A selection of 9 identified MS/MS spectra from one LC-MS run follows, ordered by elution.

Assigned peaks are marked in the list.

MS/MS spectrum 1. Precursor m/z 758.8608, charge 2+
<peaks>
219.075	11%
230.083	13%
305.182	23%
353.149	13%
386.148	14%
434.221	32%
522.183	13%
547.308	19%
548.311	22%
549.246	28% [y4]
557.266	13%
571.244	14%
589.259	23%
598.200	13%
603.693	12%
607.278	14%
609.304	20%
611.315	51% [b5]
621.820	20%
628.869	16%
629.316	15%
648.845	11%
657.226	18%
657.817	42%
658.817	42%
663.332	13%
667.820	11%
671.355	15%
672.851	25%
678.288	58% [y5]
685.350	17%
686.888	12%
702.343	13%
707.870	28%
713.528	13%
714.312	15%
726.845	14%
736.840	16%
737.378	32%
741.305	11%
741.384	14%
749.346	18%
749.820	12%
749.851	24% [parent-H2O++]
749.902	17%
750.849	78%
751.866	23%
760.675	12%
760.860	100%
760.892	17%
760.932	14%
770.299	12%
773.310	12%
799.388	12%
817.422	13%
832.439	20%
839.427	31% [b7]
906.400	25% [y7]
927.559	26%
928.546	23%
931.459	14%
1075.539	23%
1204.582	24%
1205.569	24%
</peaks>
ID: LERPDLDEEMNR (confidence 90%)
Backbone bonds with an ion: 3 of 11
Observed mass: 1515.707 Da

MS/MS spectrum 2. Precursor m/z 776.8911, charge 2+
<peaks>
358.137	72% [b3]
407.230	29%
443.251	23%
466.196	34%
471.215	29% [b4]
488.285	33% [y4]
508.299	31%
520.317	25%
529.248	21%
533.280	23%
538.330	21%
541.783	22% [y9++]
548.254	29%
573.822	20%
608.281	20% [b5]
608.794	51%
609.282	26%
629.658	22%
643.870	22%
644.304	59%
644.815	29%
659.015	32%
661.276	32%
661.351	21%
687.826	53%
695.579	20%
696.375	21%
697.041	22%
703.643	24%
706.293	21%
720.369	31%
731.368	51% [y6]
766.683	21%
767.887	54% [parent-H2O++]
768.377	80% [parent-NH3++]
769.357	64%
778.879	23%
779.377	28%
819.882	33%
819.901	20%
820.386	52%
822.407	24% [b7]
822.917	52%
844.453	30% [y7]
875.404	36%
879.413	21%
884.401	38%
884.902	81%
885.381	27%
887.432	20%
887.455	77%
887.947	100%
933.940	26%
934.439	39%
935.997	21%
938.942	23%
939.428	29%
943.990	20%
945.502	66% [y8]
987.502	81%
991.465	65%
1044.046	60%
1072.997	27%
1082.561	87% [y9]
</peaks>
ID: DNQIHTLQDEIAR (confidence 99%)
Backbone bonds with an ion: 6 of 12
Observed mass: 1551.768 Da

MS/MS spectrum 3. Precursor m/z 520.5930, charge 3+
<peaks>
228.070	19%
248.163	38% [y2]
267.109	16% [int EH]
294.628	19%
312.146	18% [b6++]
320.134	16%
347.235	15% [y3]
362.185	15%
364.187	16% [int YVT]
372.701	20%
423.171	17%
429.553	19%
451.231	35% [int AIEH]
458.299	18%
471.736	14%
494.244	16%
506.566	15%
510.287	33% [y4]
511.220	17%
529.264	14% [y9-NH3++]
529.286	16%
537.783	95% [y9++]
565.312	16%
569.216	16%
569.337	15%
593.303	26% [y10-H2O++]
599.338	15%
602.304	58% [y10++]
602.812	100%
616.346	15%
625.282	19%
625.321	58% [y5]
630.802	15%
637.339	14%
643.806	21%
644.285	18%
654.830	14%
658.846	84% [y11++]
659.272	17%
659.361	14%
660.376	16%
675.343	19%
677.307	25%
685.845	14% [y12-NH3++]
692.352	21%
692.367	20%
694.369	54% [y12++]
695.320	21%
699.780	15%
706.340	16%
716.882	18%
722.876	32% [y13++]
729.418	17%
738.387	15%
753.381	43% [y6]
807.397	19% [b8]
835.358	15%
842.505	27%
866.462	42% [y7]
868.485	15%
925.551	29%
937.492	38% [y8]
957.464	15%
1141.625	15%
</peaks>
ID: DGAIEHAIQDYVTK (confidence 99%)
Backbone bonds with an ion: 12 of 13
Observed mass: 1558.757 Da

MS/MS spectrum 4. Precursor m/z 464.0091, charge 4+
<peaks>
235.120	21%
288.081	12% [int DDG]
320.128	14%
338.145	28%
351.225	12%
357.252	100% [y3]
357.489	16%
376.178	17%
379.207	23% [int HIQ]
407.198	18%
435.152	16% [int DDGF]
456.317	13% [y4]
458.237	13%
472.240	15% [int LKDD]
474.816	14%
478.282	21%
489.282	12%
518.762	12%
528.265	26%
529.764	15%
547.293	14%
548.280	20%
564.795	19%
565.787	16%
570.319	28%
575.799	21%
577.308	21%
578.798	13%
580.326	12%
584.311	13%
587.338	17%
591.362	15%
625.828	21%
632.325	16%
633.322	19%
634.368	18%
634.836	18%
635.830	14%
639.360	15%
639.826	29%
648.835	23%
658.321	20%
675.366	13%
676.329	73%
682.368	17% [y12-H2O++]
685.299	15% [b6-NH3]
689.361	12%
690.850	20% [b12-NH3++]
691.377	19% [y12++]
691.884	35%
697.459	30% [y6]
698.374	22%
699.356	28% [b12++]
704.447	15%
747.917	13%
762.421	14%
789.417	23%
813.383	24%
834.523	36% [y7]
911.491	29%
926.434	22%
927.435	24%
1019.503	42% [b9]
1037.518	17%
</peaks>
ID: TELKDDGFLHIQVPIK (confidence 90%)
Backbone bonds with an ion: 5 of 15
Observed mass: 1852.007 Da

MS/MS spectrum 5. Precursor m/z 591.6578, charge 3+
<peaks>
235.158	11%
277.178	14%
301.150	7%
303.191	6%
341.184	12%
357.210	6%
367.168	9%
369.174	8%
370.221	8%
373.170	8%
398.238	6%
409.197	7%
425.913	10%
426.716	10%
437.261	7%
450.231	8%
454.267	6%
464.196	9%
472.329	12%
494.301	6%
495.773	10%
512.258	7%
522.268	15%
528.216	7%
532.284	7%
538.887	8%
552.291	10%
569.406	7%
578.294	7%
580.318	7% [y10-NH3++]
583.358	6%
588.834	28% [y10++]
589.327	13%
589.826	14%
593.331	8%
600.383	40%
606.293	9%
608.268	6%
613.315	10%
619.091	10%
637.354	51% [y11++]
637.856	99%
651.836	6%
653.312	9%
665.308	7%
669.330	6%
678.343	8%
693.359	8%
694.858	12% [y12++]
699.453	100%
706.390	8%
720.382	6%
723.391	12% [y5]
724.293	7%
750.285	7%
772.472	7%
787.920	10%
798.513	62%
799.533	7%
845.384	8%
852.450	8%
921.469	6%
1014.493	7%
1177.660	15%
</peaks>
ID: TVLADPPGSVLYHYIK (confidence 90%)
Backbone bonds with an ion: 4 of 15
Observed mass: 1771.952 Da

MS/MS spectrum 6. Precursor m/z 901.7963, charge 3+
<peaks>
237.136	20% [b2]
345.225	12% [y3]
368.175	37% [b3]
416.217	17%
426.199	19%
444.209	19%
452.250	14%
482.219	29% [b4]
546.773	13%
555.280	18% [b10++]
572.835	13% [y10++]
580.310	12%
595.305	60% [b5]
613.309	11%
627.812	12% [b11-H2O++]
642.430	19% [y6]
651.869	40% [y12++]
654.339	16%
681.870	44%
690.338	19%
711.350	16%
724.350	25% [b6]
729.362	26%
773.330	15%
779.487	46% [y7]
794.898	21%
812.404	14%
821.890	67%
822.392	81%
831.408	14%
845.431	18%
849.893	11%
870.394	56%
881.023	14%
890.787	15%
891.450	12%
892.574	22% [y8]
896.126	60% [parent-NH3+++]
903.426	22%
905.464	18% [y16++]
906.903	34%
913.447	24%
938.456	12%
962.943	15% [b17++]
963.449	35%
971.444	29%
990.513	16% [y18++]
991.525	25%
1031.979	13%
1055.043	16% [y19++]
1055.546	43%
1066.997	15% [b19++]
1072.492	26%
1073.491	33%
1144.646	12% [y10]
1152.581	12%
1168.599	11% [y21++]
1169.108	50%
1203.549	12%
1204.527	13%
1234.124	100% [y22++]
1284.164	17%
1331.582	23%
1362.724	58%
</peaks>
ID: HVMNLEAVNTYEGTHDIHALILGR (confidence 99%)
Backbone bonds with an ion: 14 of 23
Observed mass: 2702.367 Da

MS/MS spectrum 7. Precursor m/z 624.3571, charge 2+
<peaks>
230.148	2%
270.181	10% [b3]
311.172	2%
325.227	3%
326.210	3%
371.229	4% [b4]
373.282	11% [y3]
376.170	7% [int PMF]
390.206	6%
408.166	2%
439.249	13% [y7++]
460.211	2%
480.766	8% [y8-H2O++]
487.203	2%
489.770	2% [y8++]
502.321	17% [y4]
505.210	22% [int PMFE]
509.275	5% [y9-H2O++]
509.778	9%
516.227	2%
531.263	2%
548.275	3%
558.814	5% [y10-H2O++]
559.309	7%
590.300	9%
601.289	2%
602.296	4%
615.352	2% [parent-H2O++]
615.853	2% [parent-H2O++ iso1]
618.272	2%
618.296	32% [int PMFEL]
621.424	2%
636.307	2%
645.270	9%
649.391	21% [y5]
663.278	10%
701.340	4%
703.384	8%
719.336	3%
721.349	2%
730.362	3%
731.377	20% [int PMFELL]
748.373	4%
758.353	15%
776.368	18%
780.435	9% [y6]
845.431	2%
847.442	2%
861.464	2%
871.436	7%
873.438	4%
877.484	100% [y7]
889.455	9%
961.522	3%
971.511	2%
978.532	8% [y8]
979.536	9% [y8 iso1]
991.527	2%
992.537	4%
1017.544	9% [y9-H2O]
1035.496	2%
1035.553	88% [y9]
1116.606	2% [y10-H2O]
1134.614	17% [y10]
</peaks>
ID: IVGTPMFELLK (confidence 99%)
Backbone bonds with an ion: 8 of 10
Observed mass: 1246.700 Da

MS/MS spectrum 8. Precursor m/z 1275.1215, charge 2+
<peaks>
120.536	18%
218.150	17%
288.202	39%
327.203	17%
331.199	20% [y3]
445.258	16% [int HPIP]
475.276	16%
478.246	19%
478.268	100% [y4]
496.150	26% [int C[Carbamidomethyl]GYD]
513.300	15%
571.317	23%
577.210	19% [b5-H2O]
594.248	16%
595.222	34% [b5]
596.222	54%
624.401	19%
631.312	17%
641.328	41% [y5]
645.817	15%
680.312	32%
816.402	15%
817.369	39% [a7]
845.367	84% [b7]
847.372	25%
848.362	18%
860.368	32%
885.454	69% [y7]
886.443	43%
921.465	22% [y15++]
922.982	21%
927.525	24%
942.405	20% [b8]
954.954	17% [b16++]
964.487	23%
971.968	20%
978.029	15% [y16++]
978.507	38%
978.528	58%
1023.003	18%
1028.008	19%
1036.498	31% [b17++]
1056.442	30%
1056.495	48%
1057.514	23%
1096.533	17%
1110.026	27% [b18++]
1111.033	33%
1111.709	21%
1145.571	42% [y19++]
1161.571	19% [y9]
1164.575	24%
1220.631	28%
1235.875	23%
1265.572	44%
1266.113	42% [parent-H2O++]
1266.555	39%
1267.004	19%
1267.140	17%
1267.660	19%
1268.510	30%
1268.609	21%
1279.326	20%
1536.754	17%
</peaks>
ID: VC[Carbamidomethyl]GYDIHPIPHVFEPFYFPSK (confidence 99%)
Backbone bonds with an ion: 10 of 20
Observed mass: 2548.228 Da

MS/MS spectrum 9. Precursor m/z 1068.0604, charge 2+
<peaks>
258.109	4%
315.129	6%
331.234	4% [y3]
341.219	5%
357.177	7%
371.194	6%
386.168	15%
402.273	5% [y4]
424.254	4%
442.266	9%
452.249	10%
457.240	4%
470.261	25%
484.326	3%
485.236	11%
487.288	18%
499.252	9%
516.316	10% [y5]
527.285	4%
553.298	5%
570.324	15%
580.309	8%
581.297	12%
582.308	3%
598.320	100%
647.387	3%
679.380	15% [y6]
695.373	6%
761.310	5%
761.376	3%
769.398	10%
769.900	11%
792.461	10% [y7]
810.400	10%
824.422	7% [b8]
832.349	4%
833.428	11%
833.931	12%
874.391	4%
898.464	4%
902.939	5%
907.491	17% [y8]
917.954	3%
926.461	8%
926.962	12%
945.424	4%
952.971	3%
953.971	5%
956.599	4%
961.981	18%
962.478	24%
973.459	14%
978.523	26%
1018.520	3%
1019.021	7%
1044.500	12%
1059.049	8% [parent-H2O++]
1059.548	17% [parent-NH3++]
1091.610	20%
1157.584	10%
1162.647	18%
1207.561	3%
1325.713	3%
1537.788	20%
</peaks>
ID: ILAGEQPDYALGDLYNAIAK (confidence 90%)
Backbone bonds with an ion: 7 of 19
Observed mass: 2134.106 Da

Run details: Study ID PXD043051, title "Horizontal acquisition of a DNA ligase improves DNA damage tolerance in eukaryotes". The origin of the sample is Adineta vaga. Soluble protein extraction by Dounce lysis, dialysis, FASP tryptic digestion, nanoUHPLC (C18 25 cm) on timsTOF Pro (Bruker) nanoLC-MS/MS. The sample: material: whole animal soluble protein extract. Cleaved with trypsin. MS instrument: timsTOF Pro.